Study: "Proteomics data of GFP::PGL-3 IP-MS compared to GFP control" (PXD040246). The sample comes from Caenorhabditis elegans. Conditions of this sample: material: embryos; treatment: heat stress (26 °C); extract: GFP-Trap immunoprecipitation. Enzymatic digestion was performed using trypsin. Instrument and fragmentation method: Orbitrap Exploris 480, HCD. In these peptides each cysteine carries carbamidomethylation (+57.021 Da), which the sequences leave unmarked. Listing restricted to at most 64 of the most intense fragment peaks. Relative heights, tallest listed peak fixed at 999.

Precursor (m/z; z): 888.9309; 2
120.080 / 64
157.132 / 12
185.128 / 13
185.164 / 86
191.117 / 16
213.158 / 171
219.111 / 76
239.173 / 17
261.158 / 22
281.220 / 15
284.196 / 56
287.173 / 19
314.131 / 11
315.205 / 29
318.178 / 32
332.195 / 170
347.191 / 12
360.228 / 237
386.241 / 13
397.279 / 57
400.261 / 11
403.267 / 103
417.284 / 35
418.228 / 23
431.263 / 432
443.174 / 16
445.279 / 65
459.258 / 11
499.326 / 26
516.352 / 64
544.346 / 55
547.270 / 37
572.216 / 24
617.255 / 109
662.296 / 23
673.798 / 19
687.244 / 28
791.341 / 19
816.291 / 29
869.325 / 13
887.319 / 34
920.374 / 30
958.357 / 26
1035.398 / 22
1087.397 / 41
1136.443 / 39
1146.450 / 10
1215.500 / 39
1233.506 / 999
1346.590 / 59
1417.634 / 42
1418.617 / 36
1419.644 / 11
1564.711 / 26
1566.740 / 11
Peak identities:
120.08: Imm-F
157.13: int. AI-CO
185.13: int. AI
185.16: a2
191.12: int. FA-CO
213.16: b2
219.11: int. FA
261.16: int. LF
314.13: int. PTD
332.20: int. LFA
347.19: y3
360.23: b3
403.27: a4
418.23: y4
431.26: b4
443.17: int. PTDE
445.28: int. LFAI
516.35: a5
544.35: b5
547.27: y5
572.22: int. PTDEE
617.26: y11++
662.30: y6
673.80: y12++
687.24: int. PTDEED
791.34: y7
920.37: y8
1035.40: y9
1136.44: y10
1215.50: y11-H2O
1233.51: y11
1346.59: y12
1417.63: y13
1564.71: y14
Interpretation: VLFAIPTDEEDEAAEK
Assignment confidence: almost certain
Formula: C78H121N17O30
Mass error: +0.4 ppm
From protein: Skp1-related protein (skr-7, G5EDY3)
Location: 154-169
Organism: Caenorhabditis elegans
Order not fixed by the main ion series: V1-L2, A14-K16